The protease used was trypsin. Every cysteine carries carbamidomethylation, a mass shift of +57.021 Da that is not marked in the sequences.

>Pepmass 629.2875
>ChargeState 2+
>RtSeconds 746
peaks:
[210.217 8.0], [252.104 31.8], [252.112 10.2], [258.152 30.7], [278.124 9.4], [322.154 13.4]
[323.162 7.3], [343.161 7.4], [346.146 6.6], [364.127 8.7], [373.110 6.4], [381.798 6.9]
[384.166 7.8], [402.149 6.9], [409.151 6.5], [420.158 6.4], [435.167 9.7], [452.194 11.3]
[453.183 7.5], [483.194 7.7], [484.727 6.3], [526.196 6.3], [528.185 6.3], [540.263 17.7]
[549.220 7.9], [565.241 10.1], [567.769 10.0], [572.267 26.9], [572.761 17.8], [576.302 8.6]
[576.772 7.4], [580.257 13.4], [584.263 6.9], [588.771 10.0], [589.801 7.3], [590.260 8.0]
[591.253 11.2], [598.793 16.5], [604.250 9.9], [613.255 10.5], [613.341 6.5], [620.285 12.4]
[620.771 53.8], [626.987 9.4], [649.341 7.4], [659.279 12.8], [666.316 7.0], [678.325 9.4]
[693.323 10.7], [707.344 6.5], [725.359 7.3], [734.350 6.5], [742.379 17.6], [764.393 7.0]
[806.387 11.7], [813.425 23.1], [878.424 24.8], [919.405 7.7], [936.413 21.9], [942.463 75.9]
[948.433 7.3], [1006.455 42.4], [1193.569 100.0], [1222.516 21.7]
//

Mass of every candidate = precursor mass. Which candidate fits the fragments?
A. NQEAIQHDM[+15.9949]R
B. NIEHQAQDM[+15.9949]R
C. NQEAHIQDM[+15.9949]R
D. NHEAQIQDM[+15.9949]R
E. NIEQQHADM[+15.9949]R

The answer is D. Matched b and y ions: 3 for A, 5 for B, 7 for C, 11 for D and 3 for E.

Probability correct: 0.99
Ion assignments: {"942.463": "y_8-CH4SO", "620.771": "precursor-NH3^2", "1006.455": "y_8", "572.267": "y_9^2", "813.425": "y_7-CH4SO", "936.413": "b_8", "540.263": "y_9-CH4SO^2", "322.154": "y_2", "580.257": "b_5", "620.285": "precursor-H2O^2", "806.387": "y_6", "452.194": "b_4", "693.323": "b_6", "252.112": "b_2", "565.241": "y_4", "435.167": "b_4-NH3", "678.325": "y_5", "364.127": "b_3-NH3", "919.405": "b_8-NH3", "420.158": "y_3-NH3"}